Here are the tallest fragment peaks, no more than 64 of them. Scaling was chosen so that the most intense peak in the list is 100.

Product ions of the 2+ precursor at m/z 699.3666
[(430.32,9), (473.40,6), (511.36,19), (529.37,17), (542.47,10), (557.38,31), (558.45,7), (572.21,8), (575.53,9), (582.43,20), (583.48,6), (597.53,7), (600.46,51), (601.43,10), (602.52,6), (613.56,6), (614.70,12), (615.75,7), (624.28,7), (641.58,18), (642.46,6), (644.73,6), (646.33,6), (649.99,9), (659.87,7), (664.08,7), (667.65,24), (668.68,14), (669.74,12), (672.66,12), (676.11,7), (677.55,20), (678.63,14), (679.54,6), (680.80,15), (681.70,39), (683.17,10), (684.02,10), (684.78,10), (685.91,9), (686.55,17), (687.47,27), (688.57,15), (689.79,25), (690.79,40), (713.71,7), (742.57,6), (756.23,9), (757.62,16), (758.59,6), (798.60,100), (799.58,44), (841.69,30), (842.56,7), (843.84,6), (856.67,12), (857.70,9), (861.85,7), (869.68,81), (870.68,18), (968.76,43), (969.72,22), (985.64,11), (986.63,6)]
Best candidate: VVDVEVAEPSTPR
Confidence: more likely than not
Other candidates: none in contention
Precursor neutral mass: 1396.719 Da
Peak assignments: 557.38 (y5); 686.55 (y6); 757.62 (y7); 856.67 (y8); 985.64 (y9); 600.46 (y11^2); 649.99 (y12^2); 542.47 (b5); 641.58 (b6); 841.69 (b8); 613.56 (a6); 690.79 (parent-H2O^2); 558.45 (y5 13C); 642.46 (b6 13C); 758.59 (y7 13C); 842.56 (b8 13C); 986.63 (y9 13C)

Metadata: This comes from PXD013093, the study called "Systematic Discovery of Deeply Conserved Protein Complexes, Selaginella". The sample comes from Selaginella moellendorffii. Recorded for this sample: run type: fraction series; material: green tissue; extract: native protein extract, size exclusion chromatography; fraction: SEC fraction 05. The digesting enzyme was trypsin. Run on Orbitrap Fusion Lumos. Fragment tolerance: 0.5 m/z.